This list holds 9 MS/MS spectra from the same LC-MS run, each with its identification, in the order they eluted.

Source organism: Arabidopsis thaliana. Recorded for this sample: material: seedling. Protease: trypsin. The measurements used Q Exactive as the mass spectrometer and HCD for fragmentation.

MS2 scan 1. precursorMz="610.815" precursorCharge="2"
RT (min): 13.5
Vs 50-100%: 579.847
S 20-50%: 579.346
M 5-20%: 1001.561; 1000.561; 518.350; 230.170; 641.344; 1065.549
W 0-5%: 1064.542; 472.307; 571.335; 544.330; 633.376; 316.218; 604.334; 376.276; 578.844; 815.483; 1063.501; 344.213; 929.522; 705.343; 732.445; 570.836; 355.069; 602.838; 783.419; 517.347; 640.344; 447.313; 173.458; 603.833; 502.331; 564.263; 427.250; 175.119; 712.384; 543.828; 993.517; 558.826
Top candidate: (+229.16)-SSC(+57.02)PLANSR, probability 0.90
Share of listed intensity explained: 4% | Precursor neutral mass: 1219.615 Da
Peak annotations: 175.119 [y1]; 230.170 [cleaved tag]; 564.263 [b3]; 640.344 [y6-NH3]

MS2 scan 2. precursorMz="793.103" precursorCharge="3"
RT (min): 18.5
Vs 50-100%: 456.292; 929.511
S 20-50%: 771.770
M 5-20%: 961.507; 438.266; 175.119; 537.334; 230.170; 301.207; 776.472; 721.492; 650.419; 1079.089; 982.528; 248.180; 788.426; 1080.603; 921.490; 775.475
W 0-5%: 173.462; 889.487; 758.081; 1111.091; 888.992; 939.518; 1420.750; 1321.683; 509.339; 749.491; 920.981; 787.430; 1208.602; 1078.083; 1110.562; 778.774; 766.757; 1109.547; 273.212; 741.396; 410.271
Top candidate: (+229.16)-AHVIVM(+15.99)GATNRPNSIDPALR, probability 0.90
Share of listed intensity explained: 68% | Precursor neutral mass: 2376.287 Da
Peak annotations: 175.119 [y1]; 230.170 [cleaved tag]; 273.212 [a1]; 301.207 [b1]; 410.271 [a2]; 438.266 [b2]; 456.292 [y4]; 509.339 [a3]; 537.334 [b3]; 650.419 [b4]; 721.492 [a5]; 741.396 [y14 2+]; 749.491 [b5]; 771.770 [precursor-CH4SO 3+]; 787.430 [precursor-NH3 3+]; 888.992 [y17-CH4SO 2+]; 889.487 [y17-CH4SO 2+ iso1]; 920.981 [y17 2+]; 921.490 [y17 2+ iso1]; 961.507 [b16 2+]; 982.528 [y9]

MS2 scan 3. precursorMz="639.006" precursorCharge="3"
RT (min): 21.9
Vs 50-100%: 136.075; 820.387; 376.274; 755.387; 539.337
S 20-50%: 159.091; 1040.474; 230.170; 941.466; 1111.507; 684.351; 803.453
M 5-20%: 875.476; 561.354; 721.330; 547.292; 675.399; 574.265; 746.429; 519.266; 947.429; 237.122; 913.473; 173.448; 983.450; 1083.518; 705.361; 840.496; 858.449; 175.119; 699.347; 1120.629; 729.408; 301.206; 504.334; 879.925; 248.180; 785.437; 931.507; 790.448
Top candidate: (+229.16)-APNGDAWVEANGQK(+229.16), probability 0.99
Share of listed intensity explained: 42% | Precursor neutral mass: 1913.996 Da
Peak annotations: 159.091 [imm W]; 230.170 [cleaved tag]; 301.206 [b1]; 376.274 [y1]; 504.334 [y2]; 561.354 [y3]; 675.399 [y4]; 684.351 [b5]; 729.408 [y5-NH3]; 746.429 [y5]; 755.387 [b6]; 858.449 [y6-NH3]; 875.476 [y6]; 913.473 [a7]; 941.466 [b7]

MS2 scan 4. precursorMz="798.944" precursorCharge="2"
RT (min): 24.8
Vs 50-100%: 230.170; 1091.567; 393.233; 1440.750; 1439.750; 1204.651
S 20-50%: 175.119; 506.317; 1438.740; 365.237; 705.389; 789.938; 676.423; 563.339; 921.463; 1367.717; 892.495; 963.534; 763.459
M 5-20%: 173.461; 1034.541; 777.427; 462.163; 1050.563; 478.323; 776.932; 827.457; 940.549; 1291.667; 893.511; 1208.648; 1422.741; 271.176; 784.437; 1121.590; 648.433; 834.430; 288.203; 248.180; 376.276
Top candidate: (+229.16)-YIGLSEASASTIR, probability 0.99
Share of listed intensity explained: 67% | Precursor neutral mass: 1595.873 Da
Peak annotations: 175.119 [y1]; 230.170 [cleaved tag]; 271.176 [y2-NH3]; 288.203 [y2]; 365.237 [a1]; 393.233 [b1]; 478.323 [a2]; 506.317 [b2]; 563.339 [b3]; 676.423 [b4]; 705.389 [y7]; 763.459 [b5]; 789.938 [precursor-H2O 2+]; 834.430 [y8]; 892.495 [b6]; 921.463 [y9]; 963.534 [b7]; 1034.541 [y10]; 1050.563 [b8]; 1091.567 [y11]; 1121.590 [b9]; 1204.651 [y12]; 1208.648 [b10]; 1291.667 [b11-H2O]

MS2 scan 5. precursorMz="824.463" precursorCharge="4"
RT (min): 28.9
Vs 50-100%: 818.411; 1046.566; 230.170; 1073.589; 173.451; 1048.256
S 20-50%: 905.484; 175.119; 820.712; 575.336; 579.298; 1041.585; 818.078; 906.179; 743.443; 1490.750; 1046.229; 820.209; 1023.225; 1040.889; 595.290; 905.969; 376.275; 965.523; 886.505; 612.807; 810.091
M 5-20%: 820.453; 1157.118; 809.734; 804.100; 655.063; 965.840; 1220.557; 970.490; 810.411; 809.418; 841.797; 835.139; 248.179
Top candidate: (+229.16)-SFDVNK(+229.16)PGYEVDEIK(+229.16)GGVAGGSILR, probability 0.90
Share of listed intensity explained: 37% | Precursor neutral mass: 3293.823 Da
Peak annotations: 175.119 [y1]; 230.170 [cleaved tag]; 575.336 [b6 2+]; 579.298 [b3]; 743.443 [y13 2+]; 820.209 [precursor-NH3 4+]; 820.453 [precursor-NH3 4+ iso1]; 835.139 [y20 3+]; 841.797 [b17 3+]; 886.505 [y10]; 905.484 [b12 2+]; 906.179 [y22 3+]; 965.523 [b22 3+]; 1073.589 [y19 2+]

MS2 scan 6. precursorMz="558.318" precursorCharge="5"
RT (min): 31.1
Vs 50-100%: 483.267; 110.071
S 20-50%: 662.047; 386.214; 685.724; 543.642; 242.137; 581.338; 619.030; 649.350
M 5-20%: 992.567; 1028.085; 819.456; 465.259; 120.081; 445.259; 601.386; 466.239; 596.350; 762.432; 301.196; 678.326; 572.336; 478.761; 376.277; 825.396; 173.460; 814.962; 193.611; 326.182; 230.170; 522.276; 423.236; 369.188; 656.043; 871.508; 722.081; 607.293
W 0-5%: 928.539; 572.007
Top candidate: (+229.16)-TNFGIGHSIK(+229.16)DLLEAHIPPGGR, probability 0.99
Share of listed intensity explained: 85% | Precursor neutral mass: 2786.554 Da
Peak annotations: 110.071 [imm H]; 120.081 [imm F]; 193.611 [y4 2+]; 230.170 [cleaved tag]; 242.137 [y5 2+]; 369.188 [y4-NH3]; 386.214 [y4]; 445.259 [b2]; 466.239 [y5-NH3]; 478.761 [b7 2+]; 483.267 [y5]; 522.276 [b8 2+]; 543.642 [b11 3+]; 581.338 [b12 3+]; 596.350 [y6]; 619.030 [b13 3+]; 649.350 [b4]; 662.047 [b14 3+]; 685.724 [b15 3+]; 762.432 [b5]; 814.962 [b11 2+]; 819.456 [b6]; 871.508 [b12 2+]; 992.567 [b14 2+]; 1028.085 [b15 2+]

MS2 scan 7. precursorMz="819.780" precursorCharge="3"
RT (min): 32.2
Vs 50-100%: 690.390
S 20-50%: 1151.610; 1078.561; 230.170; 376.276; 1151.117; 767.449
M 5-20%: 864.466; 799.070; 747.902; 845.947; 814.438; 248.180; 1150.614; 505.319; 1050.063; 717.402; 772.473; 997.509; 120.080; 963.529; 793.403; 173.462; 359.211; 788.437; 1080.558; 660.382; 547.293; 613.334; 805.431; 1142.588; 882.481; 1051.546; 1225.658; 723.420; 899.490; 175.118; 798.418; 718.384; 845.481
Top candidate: (+229.16)-ESTLGFVDLLRDDYVEK(+229.16), probability 0.99
Share of listed intensity explained: 62% | Precursor neutral mass: 2456.318 Da
Peak annotations: 120.080 [imm F]; 230.170 [cleaved tag]; 359.211 [b1]; 376.276 [y1]; 505.319 [y2]; 547.293 [b3]; 660.382 [b4]; 690.390 [y9 2+]; 717.402 [b5]; 747.902 [y10 2+]; 767.449 [y4]; 788.437 [b12 2+]; 845.947 [b13 2+]; 864.466 [b6]; 882.481 [y5]; 899.490 [y13 2+]; 963.529 [b7]; 997.509 [y6]; 1050.063 [y16 2+]; 1078.561 [b8]

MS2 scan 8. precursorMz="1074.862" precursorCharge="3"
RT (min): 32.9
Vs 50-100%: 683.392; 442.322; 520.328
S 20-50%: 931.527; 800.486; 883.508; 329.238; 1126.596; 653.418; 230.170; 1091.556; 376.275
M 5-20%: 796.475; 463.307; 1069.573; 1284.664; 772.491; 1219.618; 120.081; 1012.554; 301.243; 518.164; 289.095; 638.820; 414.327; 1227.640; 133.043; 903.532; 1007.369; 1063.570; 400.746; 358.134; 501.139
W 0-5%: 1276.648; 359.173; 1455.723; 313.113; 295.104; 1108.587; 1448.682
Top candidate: (+229.16)-VIPNFMC(+57.02)QGGDFTAGNGTGGESIYGSK(+229.16), probability 0.99
Share of listed intensity explained: 94% | Precursor neutral mass: 3221.564 Da
Peak annotations: 120.081 [imm F]; 133.043 [imm C(cam)]; 230.170 [cleaved tag]; 289.095 [internal-C(+57.02)Q]; 301.243 [a1]; 329.238 [b1]; 358.134 [internal-QGGD]; 359.173 [internal-PNF]; 376.275 [y1]; 414.327 [a2]; 442.322 [b2]; 463.307 [y2]; 520.328 [y3]; 653.418 [b4]; 683.392 [y4]; 772.491 [a5]; 796.475 [y5]; 800.486 [b5]; 883.508 [y6]; 903.532 [a6]; 931.527 [b6]; 1012.554 [y7]; 1069.573 [y8]; 1091.556 [b7]; 1108.587 [y9-H2O]; 1126.596 [y9]; 1219.618 [b8]; 1227.640 [y10]; 1276.648 [b9]; 1284.664 [y11]; 1448.682 [b11]; 1455.723 [y13]

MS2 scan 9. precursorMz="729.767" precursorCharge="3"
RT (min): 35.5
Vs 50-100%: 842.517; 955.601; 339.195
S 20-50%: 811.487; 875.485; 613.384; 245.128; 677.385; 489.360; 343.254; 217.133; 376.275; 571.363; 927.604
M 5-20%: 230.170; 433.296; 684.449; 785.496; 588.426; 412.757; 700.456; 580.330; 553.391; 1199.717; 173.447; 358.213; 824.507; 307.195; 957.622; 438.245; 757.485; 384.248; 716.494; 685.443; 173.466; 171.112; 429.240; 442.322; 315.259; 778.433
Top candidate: (+229.16)-LVEITGIPFLPTPM(+15.99)GK(+229.16), probability 0.99
Share of listed intensity explained: 84% | Precursor neutral mass: 2186.279 Da
Peak annotations: 171.112 [internal-GI]; 217.133 [internal-PF-CO]; 230.170 [cleaved tag]; 245.128 [internal-PF]; 307.195 [y4-CH4SO 2+]; 315.259 [a1]; 339.195 [y4 2+]; 343.254 [b1]; 358.213 [internal-IPF]; 376.275 [y1]; 429.240 [y6-H2O 2+]; 433.296 [y2]; 438.245 [y6 2+]; 442.322 [b2]; 571.363 [b3]; 580.330 [y3]; 613.384 [y4-CH4SO]; 677.385 [y4]; 684.449 [b4]; 778.433 [y5]; 785.496 [b5]; 811.487 [y6-CH4SO]; 824.507 [b6-H2O]; 842.517 [b6]; 875.485 [y6]; 927.604 [a7]; 955.601 [b7]; 1199.717 [b9]